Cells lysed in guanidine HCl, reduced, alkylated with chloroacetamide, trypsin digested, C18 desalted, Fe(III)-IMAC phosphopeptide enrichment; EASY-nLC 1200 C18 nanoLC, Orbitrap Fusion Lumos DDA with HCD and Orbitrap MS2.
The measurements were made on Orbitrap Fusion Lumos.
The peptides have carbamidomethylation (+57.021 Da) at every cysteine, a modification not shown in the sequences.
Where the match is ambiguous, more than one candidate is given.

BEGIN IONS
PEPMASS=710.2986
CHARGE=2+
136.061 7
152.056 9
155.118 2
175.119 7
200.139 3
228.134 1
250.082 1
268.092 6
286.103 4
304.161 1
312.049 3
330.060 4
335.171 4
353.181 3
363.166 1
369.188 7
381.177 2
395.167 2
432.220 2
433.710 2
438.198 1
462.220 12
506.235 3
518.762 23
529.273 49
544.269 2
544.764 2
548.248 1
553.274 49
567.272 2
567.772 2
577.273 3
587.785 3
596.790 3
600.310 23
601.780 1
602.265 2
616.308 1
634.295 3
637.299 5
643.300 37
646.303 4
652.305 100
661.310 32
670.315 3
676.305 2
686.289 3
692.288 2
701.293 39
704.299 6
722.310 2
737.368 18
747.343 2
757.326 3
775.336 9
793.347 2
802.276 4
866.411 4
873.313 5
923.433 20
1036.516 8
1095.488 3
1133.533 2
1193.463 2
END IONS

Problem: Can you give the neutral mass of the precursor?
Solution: By the relation M = (m/z − 1.00728) × 2, M is 1418.583 Da.

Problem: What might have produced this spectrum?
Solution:
  ESS[+79.9663]IGEHAPGAER (almost certain, 98%)

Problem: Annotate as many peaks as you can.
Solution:
y_1+ +R: 175.12
y_2+ +E: 304.16
y_4+ +GA: 432.22
y_5+ +P: 529.27
y_6+ +A: 600.31
y_7+ +H: 737.37
y_7++: 369.19
y_8+ +E: 866.41
y_8++: 433.71
y_9+ +G: 923.43
y_9++: 462.22
y_10+ +I: 1036.52
y_10++: 518.76
y_11++ +S[+79.9663]: 602.27
y_11-H3PO4++: 553.27
y_12-H3PO4++: 596.79
b_3-H3PO4+: 286.10
b_7-H3PO4+: 722.31
b_7-H2O+: 802.28
b_8-H3PO4+: 793.35
b_8-H2O+: 873.31
parent-H3PO4++: 661.31
parent-H2O++: 701.29
internal-GEHA: 395.17